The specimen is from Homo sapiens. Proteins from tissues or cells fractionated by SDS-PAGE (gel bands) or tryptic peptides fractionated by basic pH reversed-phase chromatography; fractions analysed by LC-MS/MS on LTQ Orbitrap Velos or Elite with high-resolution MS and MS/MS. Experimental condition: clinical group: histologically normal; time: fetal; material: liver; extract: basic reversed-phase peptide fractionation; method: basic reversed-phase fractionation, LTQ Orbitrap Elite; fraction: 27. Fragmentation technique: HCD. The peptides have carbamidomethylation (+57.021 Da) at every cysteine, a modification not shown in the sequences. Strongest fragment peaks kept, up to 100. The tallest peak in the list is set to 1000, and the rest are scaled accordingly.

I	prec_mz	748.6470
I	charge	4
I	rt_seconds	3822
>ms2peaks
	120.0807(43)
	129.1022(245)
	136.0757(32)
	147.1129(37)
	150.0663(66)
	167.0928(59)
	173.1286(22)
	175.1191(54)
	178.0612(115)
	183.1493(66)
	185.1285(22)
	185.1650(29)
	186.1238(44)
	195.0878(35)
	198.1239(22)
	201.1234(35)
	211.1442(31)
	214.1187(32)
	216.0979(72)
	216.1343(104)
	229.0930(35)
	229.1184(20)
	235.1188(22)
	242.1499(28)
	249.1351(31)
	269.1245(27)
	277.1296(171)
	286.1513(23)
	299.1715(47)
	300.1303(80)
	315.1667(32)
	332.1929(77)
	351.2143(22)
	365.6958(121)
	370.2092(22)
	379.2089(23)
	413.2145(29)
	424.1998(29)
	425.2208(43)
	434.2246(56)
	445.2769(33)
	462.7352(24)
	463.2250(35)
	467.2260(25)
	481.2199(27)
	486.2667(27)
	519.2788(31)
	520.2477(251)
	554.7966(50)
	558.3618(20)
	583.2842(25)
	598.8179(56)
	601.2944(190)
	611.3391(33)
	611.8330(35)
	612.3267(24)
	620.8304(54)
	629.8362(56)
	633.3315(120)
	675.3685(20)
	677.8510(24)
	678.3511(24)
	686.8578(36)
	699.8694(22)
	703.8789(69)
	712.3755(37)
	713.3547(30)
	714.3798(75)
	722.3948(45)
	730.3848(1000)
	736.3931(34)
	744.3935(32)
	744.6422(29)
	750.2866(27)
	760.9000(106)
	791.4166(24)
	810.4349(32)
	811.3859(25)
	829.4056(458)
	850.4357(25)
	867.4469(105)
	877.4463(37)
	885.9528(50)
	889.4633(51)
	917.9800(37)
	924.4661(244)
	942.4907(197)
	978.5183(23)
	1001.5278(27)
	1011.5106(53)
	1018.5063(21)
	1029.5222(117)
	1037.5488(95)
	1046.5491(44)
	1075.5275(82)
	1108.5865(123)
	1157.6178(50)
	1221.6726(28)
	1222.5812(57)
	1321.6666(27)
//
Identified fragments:
- 175.1191: y1 +R
- 463.2250: y5
- 520.2477: y6 +G
- 633.3315: y7 +L
- 730.3848: y8 +P
- 365.6958: y8²⁺
- 867.4469: y9 +H
- 434.2246: y9²⁺
- 924.4661: y10 +G
- 462.7352: y10²⁺
- 1037.5488: y11 +L
- 519.2788: y11²⁺
- 1108.5865: y12 +A
- 554.7966: y12²⁺
- 1221.6726: y13 +I
- 611.3391: y13²⁺
- 675.3685: y15²⁺ +GA
- 703.8789: y16²⁺ +G
- 760.9000: y17²⁺ +N
- 810.4349: y18²⁺ +V
- 917.9800: y20²⁺ +TN
- 612.3267: y20³⁺
- 286.1513: b2 +ER
- 486.2667: b4 +SL
- 601.2944: b5 +D
- 714.3798: b6 +L
- 829.4056: b7 +D
- 942.4907: b8 +I
- 1029.5222: b9 +S
- 1157.6178: b10 +K
- 629.8362: b11²⁺ +T
- 686.8578: b12²⁺ +N
- 736.3931: b13²⁺ +V
- 850.4357: b16²⁺ +NGG
- 885.9528: b17²⁺ +A
- 712.3755: y8-H2O
- 713.3547: y8-NH3
- 425.2208: y9-H2O²⁺
- 269.1245: b2-NH3
- 583.2842: b5-H2O
- 1011.5106: b9-H2O
- 620.8304: b11-H2O²⁺
- 677.8510: b12-H2O²⁺
- 678.3511: b12-NH3²⁺
- 877.4463: b17-NH3²⁺
- 1001.5278: a9
- 744.3935: parent-NH3⁴⁺
- 167.0928: int(GH-CO)
- 173.1286: int(SL-CO)
- 183.1493: int(PL-CO)
- 185.1285: int(AI)
- 186.1238: int(NV-CO)
- 195.0878: int(GH)
- 198.1239: int(SK-H2O)
- 201.1234: int(SL)
- 211.1442: int(PL)
- 214.1187: int(NV)
- 216.0979: int(TN)
- 216.1343: int(SK)
- 229.0930: int(NGG)
- 229.1184: int(LD)
- 235.1188: int(HP)
- 242.1499: int(GAI)
- 299.1715: int(GGAI)
- 300.1303: int(NGGA)
- 315.1667: int(TNV)
- 379.2089: int(ALGH)
- 744.6422: parent-NH3⁴⁺+i
Top hit: ERSLDLDISKTNVNGGAIALGHPLGGSGSR
Certainty: high, 99%
Runners-up: none
Precursor mass error: +1.8 ppm
Bond coverage: 24 of 29
Organism: Homo sapiens
Measured neutral mass: 2990.559 Da